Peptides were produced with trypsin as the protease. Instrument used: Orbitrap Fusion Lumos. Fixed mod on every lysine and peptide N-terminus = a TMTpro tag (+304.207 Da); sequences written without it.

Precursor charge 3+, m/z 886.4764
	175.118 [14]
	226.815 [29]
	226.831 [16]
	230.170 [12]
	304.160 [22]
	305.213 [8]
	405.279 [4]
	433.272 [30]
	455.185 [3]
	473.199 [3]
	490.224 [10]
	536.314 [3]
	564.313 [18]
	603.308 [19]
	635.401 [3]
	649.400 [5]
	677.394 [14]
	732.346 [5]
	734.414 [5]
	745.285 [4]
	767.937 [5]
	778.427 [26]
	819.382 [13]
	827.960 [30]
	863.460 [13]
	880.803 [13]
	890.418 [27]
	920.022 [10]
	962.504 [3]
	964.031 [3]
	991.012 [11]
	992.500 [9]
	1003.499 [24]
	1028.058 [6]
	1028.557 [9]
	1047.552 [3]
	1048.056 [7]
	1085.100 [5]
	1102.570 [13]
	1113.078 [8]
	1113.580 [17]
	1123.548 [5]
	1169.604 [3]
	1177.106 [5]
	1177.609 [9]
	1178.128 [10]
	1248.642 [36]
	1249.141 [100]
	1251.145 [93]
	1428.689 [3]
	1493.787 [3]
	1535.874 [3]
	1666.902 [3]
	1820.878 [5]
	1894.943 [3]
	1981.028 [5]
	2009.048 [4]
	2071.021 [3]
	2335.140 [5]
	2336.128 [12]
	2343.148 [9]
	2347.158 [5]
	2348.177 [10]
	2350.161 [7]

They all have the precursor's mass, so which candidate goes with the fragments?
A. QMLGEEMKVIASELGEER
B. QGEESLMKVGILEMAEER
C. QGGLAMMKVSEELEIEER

The answer is QMLGEEMKVIASELGEER, option A. How many b and y ions match? 26 for A, 4 for B and 4 for C.

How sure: 99%
Fragment assignments: 175.12: y1 +R, 304.16: y2 +E, 490.22: y4 +GE, 603.31: y5 +L, 732.35: y6 +E, 819.38: y7 +S, 890.42: y8 +A, 1003.50: y9 +I, 1102.57: y10 +V, 767.94: y11++ +K, 962.50: y14++ +EEM, 1981.03: y15 +G, 991.01: y15++, 1047.55: y16++ +L, 1113.08: y17++ +M, 433.27: b1 +Q, 564.31: b2 +M, 677.39: b3 +L, 734.41: b4 +G, 863.46: b5 +E, 992.50: b6 +E, 1123.55: b7 +M, 778.43: b8++ +K, 827.96: b9++ +V, 920.02: b11++ +IA, 1028.06: b13++ +SE, 473.20: y4-NH3, 405.28: a1, 536.31: a2, 649.40: a3, 880.80: precursor-NH3+++, 305.21: intact tag, 1028.56: b13++ isotope, 1048.06: y16++ isotope, 1113.58: y17++ isotope